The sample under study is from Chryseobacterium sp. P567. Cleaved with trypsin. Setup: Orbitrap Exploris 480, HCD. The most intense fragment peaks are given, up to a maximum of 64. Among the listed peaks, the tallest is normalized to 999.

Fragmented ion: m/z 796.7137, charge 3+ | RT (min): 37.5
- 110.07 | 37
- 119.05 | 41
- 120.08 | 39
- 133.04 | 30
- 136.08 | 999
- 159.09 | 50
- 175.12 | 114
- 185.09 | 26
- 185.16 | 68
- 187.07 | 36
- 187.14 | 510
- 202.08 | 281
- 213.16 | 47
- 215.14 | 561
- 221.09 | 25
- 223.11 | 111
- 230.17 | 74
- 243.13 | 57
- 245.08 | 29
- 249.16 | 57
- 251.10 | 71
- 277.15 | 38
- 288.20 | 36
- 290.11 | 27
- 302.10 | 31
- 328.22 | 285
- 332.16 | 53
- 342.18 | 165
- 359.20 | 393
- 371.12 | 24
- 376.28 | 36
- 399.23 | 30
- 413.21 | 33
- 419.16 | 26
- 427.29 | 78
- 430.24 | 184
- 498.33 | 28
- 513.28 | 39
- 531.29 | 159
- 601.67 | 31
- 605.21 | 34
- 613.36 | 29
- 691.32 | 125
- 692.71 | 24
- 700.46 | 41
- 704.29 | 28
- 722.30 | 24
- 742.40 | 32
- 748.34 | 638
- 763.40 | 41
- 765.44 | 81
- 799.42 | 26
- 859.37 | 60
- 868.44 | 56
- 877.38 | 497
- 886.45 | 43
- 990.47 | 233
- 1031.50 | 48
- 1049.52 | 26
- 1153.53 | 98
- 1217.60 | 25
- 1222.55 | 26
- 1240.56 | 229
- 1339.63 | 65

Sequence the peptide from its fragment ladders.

From precursor m/z 796.7137 and charge 3+, the neutral mass comes to 2387.119 Da.

Reading the y ions from the C-terminus, with water plus a proton (19.018) as the start:
y1 175.12: +156.10 = R
y3 359.20: +184.08 = a gap (could be P + S, in either order)
y4 430.24: +71.04 = A
y5 531.29: +101.05 = T
y6 691.32: +160.03 = C(+57.02)
y7 748.34: +57.02 = G
y8 877.38: +129.04 = E
y9 990.47: +113.09 = L/I
y10 1153.53: +163.06 = Y
y11 1240.56: +87.03 = S
y12 1339.63: +99.07 = V
What remains between the final y ion and the whole peptide (MH+)? 1048.50 = a gap (residues unknown)

b fragments, read from the N-terminus, starting with one proton (1.007):
b2 215.14: +214.13 = a gap (could be L/I + T, in either order)
b4 427.29: +212.15 = a gap (could be L/I + V, in either order)
b5 498.33: +71.04 = A
b6 613.36: +115.03 = D
b7 742.40: +129.04 = E
b8 799.42: +57.02 = G
b9 886.45: +87.03 = S
b10 1049.52: +163.07 = Y

The steps fix [214.13][212.15]ADEGSYVSYLEGC(cam)TA[184.08]R, where a mass stands for residues that they leave open. L = Leu or Ile.

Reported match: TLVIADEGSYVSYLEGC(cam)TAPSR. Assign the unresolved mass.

214.13: TL, 214.132 by calculation
212.15: VI, 212.152 by calculation
184.08: PS, 184.085 by calculation
Calculated mass 2387.131 Da; observed 2387.119 Da.

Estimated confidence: high
Identified fragments: 133.04 -> imm(C(cam)), 136.08 -> imm(Y), 175.12 -> y1, 185.09 -> internal-PS, 185.16 -> internal-LV-CO, 187.07 -> internal-AD, 187.14 -> a2, 213.16 -> internal-LV, 215.14 -> b2, 223.11 -> internal-SY-CO, 243.13 -> internal-LE, 245.08 -> internal-DE, 249.16 -> internal-YL-CO, 251.10 -> internal-SY, 277.15 -> internal-YL, 302.10 -> internal-DEG, 342.18 -> y3-NH3, 359.20 -> y3, 413.21 -> y4-NH3, 427.29 -> b4, 430.24 -> y4, 498.33 -> b5, 513.28 -> y5-H2O, 531.29 -> y5, 613.36 -> b6, 691.32 -> y6, 742.40 -> b7, 748.34 -> y7, 799.42 -> b8, 859.37 -> y8-H2O, 868.44 -> b9-H2O, 877.38 -> y8, 886.45 -> b9, 990.47 -> y9, 1031.50 -> b10-H2O, 1049.52 -> b10, 1153.53 -> y10, 1217.60 -> b12-H2O, 1222.55 -> y11-H2O, 1240.56 -> y11, 1339.63 -> y12